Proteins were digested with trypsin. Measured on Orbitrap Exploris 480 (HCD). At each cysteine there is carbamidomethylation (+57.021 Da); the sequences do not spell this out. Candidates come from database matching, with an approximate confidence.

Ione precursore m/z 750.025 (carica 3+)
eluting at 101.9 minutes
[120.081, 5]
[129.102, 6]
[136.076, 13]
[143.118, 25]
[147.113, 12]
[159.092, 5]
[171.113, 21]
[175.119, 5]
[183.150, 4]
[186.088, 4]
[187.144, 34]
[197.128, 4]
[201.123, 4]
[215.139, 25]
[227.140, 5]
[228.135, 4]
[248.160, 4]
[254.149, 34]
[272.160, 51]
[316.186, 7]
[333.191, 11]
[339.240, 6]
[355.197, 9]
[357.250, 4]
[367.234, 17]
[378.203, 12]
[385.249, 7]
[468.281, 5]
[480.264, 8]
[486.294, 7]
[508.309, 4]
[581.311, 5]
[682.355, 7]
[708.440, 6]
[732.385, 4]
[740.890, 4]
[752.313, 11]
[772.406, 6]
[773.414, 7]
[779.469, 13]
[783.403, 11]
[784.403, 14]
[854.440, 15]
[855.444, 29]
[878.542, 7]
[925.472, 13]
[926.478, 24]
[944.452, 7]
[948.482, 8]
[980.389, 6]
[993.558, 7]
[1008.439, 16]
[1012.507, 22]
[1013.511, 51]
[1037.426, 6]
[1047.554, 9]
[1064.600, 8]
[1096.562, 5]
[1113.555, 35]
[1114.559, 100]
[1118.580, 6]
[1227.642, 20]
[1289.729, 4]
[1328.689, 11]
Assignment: ANSGHPGMPMGM[Oxidation]ADVATVLFTK (probable, 90%)
Modified residues: oxidation on M12 | Monoisotopic mass: 2247.0486 Da | Intensity explained: 14% | Bond coverage: 12 of 21 | Neutral mass: 2247.053 Da | Stretches of unproven order: A1-N2, S3-M8, P9-M10, T17-V18, L19-F20
Annotation:
147.113	y1+ +K
248.160	y2+ +T
508.309	y4+ +LF
708.440	y6+ +TV
779.469	y7+ +A
878.542	y8+ +V
993.558	y9+ +D
1064.600	y10+ +A
186.088	b2+ +AN
752.313	b8+
980.389	b10+ +PM
1037.426	b11+ +G
129.102	y1-H2O+
378.203	y3-NH3+
1047.554	y10-NH3+
120.081	F immonium
Likely co-fragmented peptide: GITITSAATTTFWK, charge 2, m/z 749.40; its peaks: b2+ 171.113, b3+ 272.160, y2+ 333.191, y3+ 480.264, b5+ 486.294, y4+ 581.311, y5+ 682.355, y6+ 783.403, y7+ 854.440, y8+ 925.472, y9+ 1012.507, y10+ 1113.555